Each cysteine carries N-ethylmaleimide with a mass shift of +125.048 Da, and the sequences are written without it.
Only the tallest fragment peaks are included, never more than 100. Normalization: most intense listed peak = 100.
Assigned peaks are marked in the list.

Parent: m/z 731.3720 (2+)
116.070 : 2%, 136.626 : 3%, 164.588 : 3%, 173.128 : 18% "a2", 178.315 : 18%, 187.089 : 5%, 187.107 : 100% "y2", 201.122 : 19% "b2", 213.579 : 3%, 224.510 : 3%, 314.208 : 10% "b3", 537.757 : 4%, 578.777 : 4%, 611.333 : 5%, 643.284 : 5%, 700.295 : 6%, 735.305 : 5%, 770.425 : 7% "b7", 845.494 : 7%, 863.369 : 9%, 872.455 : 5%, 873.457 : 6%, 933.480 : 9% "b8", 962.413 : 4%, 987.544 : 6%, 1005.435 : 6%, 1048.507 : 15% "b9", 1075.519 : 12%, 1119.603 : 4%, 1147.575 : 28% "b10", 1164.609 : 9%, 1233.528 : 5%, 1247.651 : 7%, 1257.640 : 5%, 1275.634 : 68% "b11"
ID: TVLVYGHYDVQPA (prob. 99%)
Modified residues: none | Formula: C68H100N16O20 | Calculated mass: 1460.7300 Da | Precursor mass error: -0.4 ppm | Matched intensity: 65% | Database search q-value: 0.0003 | Termini: one end was not made by the enzyme | Order not shown by the fragments: T1-V2, V4-H7, P12-A13

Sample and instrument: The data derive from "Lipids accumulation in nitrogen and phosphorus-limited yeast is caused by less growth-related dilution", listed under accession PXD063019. Organisms in this study: Yarrowia lipolytica and Rhodotorula toruloides. Experimental condition: strain: IFO0880; material: cells; method: label-free data-dependent acquisition, Orbitrap Fusion Lumos. Proteins were proteolysed with trypsin. Peptides were fragmented with HCD.